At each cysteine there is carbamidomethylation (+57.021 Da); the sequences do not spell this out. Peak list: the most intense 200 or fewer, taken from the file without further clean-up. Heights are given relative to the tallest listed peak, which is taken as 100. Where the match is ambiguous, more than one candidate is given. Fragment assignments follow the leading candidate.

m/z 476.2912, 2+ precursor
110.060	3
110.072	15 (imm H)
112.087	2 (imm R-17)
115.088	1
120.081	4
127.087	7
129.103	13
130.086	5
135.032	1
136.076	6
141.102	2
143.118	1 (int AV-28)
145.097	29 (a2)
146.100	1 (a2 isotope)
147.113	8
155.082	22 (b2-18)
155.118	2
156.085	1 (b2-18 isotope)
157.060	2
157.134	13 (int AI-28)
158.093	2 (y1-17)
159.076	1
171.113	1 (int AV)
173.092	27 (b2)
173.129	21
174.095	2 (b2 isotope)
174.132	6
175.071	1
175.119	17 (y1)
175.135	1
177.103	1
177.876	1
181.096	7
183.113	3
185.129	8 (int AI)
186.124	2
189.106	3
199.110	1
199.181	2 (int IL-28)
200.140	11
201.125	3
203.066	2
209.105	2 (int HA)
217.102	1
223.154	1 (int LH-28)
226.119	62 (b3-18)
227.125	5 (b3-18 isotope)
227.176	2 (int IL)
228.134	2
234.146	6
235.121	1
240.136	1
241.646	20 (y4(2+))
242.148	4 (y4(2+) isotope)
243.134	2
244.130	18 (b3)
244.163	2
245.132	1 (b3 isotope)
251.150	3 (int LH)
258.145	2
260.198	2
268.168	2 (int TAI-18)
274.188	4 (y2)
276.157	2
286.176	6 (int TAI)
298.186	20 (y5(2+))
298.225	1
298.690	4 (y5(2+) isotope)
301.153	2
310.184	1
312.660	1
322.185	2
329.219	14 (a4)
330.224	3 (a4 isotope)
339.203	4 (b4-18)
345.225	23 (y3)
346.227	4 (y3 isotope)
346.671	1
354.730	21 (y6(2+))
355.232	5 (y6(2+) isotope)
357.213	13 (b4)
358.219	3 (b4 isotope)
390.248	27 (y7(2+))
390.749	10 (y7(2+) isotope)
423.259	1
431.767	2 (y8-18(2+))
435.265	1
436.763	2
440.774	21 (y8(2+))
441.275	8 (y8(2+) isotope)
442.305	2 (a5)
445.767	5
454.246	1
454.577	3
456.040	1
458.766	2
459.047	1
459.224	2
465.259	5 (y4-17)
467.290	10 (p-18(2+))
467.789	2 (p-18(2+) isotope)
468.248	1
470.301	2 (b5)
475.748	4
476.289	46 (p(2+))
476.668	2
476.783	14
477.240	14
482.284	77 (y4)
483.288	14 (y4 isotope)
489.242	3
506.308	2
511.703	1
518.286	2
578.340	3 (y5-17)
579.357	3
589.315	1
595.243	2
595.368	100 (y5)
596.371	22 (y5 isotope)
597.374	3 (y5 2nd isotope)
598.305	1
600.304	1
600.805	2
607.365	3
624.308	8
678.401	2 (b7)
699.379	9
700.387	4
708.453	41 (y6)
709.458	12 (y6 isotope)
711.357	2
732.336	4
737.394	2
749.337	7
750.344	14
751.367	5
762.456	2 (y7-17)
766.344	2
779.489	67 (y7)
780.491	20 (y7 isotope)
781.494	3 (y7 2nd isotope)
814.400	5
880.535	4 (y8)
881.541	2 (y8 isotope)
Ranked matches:
* ATAILHAVR (0.99)
PTMs: none
Formula: C42H74N14O11
Monoisotopic mass: 950.5661 Da
Precursor mass error: +1.8 ppm
Intensity explained: 76%
Bond coverage: 8 of 8
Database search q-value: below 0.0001
Organism: Mus musculus
Measured neutral mass: 950.568 Da

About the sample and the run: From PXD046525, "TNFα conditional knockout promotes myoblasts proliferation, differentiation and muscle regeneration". The sample was prepared from Mus musculus. Proteolysis was carried out with trypsin. Instrument used: Orbitrap Exploris 480. Fragmentation used: HCD.